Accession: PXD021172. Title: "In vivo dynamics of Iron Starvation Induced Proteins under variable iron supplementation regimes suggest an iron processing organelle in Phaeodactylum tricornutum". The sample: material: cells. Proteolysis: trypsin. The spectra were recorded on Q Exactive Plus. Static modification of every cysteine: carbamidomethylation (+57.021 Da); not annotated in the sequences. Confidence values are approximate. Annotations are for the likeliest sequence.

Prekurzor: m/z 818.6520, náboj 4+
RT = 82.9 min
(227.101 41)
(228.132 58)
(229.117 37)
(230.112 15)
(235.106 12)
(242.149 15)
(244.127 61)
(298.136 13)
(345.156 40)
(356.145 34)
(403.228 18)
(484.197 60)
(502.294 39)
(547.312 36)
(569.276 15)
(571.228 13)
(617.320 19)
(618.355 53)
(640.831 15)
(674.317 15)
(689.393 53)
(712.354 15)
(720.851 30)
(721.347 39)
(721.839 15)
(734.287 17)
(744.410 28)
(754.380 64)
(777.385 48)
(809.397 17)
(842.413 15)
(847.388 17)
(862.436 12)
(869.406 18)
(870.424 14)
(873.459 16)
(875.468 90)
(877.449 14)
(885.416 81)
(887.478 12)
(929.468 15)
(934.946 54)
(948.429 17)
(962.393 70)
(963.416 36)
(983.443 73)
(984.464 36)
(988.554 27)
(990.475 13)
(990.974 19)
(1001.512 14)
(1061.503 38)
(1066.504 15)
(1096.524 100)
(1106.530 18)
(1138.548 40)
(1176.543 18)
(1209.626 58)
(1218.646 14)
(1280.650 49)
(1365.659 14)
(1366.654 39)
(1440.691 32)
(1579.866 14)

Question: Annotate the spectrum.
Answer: 403.228 [y3 +VER], 502.294 [y4 +V], 617.320 [y5 +D], 754.380 [y6 +H], 869.406 [y7 +D], 983.443 [y8 +N], 1096.524 [y9 +L], 1209.626 [y10 +L], 1280.650 [y11 +A], 640.831 [y11^2], 1440.691 [y12 +C], 720.851 [y12^2], 777.385 [y13^2 +L], 885.416 [y15^2 +SE], 934.946 [y16^2 +V], 948.429 [b8], 1061.503 [b9 +L], 1176.543 [b10 +D], 990.475 [y17-17^2], 345.156 [LCA internal], 356.145 [PEE internal], 484.197 [PEEQ internal], 571.228 [PEEQS internal], 721.347 [y12^2 M+1], 990.974 [y17-17^2 M+1]

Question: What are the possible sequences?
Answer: LTPEEQSYLDVQVSELCALLNDHDVVER (99%)

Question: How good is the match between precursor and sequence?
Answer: Theory gives m/z 818.6501; the error is then +2.3 ppm.

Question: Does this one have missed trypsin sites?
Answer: No missed cleavages.

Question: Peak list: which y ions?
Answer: y3, y4, y5, y6, y7, y8, y9, y10, y11, y12, y13, y15 and y16.